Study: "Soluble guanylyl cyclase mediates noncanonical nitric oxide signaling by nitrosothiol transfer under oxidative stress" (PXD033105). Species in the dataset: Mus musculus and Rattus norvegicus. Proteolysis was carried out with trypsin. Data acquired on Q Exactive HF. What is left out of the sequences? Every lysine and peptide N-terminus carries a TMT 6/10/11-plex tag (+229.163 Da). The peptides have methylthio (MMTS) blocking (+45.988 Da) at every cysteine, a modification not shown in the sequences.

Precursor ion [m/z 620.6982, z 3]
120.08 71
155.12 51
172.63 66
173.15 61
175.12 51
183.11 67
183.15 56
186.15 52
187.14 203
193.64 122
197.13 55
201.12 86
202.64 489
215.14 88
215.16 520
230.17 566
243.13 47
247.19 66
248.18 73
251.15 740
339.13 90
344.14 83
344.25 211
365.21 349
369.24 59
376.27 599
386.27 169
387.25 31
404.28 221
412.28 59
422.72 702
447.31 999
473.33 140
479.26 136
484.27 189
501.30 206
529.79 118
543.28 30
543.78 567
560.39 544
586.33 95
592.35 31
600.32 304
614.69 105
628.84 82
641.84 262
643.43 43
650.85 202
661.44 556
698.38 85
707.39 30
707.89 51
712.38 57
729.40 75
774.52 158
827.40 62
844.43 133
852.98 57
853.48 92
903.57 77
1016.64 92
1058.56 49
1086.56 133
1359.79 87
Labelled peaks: 187.14 -> int(LT-CO) | 193.64 -> b1++ | 197.13 -> int(LT-H2O) | 215.14 -> int(LT) | 230.17 -> whole tag | 243.13 -> int(LE) | 251.15 -> b2++ | 344.14 -> int(DID) | 365.21 -> b4++ | 376.27 -> y1 | 386.27 -> b1 | 422.72 -> b5++ | 447.31 -> y2 | 479.26 -> b6++ | 484.27 -> b2-NH3 | 501.30 -> b2 | 543.78 -> b7++ | 560.39 -> y3 | 600.32 -> b8++ | 614.69 -> precursor-H2O+++ | 641.84 -> b9-H2O++ | 643.43 -> y4-H2O | 650.85 -> b9++ | 661.44 -> y4 | 698.38 -> b10-H2O++ | 707.39 -> b10++ | 707.89 -> b10++ M+1 | 712.38 -> b4-NH3 | 729.40 -> b4 | 774.52 -> y5 | 827.40 -> b5-NH3 | 844.43 -> b5 | 903.57 -> y6 | 1016.64 -> y7 | 1058.56 -> a7 | 1086.56 -> b7 | 1359.79 -> y10
Best candidate: RDIDDLELTLAK, confident
Modified residues: only the fixed ones; Calculated monoisotopic mass: 1859.0770 Da; Backbone bonds with an ion: 10 of 11; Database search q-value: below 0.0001; Observed mass: 1859.073 Da; Order taken from the database: I3-D4